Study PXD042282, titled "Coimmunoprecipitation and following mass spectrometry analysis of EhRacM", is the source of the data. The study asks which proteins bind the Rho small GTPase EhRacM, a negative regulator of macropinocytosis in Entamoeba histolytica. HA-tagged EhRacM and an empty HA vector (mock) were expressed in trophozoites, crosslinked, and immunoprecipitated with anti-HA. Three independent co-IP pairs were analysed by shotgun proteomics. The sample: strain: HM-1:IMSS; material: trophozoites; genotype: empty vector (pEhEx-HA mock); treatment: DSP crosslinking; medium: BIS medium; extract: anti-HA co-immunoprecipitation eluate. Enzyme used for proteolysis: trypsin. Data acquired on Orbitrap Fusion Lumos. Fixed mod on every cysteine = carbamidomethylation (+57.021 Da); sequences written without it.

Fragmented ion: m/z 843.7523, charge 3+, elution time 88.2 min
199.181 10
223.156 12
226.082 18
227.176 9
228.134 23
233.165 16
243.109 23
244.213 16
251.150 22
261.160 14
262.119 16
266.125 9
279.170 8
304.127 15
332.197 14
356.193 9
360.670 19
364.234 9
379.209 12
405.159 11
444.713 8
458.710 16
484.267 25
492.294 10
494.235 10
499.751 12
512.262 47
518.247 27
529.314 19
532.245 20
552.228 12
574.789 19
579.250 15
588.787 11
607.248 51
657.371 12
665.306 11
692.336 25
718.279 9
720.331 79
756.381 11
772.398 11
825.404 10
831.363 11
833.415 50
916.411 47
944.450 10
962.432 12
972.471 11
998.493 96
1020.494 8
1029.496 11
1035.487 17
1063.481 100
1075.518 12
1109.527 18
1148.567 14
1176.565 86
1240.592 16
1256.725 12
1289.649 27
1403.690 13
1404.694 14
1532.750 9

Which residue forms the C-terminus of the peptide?
Phenylalanine, F.

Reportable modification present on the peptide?
Modifications to report: none.

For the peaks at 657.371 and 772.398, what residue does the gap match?
A difference of 115.027 is observed; it matches aspartate (D), residue mass 115.027.

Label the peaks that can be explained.
279.170 (y(2) +IF), 529.314 (y(4) +HL), 657.371 (y(6) +GA), 772.398 (y(7) +D), 998.493 (y(9) +PE), 499.751 (y(9)^2), 1240.592 (y(11) +NQ), 262.119 (b(2) +FN), 512.262 (b(4) +LH), 756.381 (b(6) +PF), 916.411 (b(7) +C), 458.710 (b(7)^2), 1063.481 (b(8) +F), 532.245 (b(8)^2), 1176.565 (b(9) +I), 588.787 (b(9)^2), 1289.649 (b(10) +L), 1403.690 (b(11) +N), 261.160 (y(2)-H2O), 1109.527 (y(10)-NH3), 484.267 (a(4)), 1035.487 (a(8)), 1148.567 (a(9)), 199.181 (int(IL-CO)), 223.156 (int(LH-CO)), 227.176 (int(IL)), 228.134 (int(NL)), 243.109 (int(NQ)), 251.150 (int(LH)), 266.125 (int(GAH)), 356.193 (int(LNQ)), 364.234 (int(HLI)), 379.209 (int(GAHL)), 405.159 (int(PFC)), 552.228 (int(PFCF)), 607.248 (int(PEDGAH)), 665.306 (int(PFCFI)), 1404.694 (b(11) isotope)

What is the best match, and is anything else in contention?
FNLHPFCFILNQPEDGAHLIF 0.99

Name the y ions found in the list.
y2, y4, y6, y7, y9 and y11.

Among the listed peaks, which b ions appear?
b2, b4, b6, b7, b8, b9, b10 and b11.